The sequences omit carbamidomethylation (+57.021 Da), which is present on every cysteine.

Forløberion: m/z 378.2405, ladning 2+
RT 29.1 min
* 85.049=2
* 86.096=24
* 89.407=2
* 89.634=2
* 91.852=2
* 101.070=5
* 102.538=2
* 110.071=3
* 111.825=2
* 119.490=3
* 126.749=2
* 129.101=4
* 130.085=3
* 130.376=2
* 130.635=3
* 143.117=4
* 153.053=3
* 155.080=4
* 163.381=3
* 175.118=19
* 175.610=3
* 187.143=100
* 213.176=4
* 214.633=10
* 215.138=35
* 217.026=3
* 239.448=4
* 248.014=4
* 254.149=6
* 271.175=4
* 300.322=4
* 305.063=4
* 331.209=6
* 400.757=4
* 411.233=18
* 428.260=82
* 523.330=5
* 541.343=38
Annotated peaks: {"175.118": "y1 +R", "331.209": "y3 +GV", "428.260": "y4 +P", "214.633": "y4²⁺", "541.343": "y5 +I", "271.175": "y5²⁺", "215.138": "b2 +TI", "411.233": "y4-NH3", "187.143": "a2", "155.080": "int. PG", "254.149": "int. PGV", "86.096": "Imm-L/I"}
Putative peptide: TIIPGVR (prob. 95%)
Modifications: none; Chemical formula: C34H62N10O9; Precursor error: -4.9 ppm; Intensity explained: 81%; Residues whose order the peaks leave open: T1-I2, G5-V6

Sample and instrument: The sample was prepared from Flavobacterium johnsoniae UW101. The enzyme used for digestion was trypsin. The peptides were measured on Orbitrap Fusion Lumos.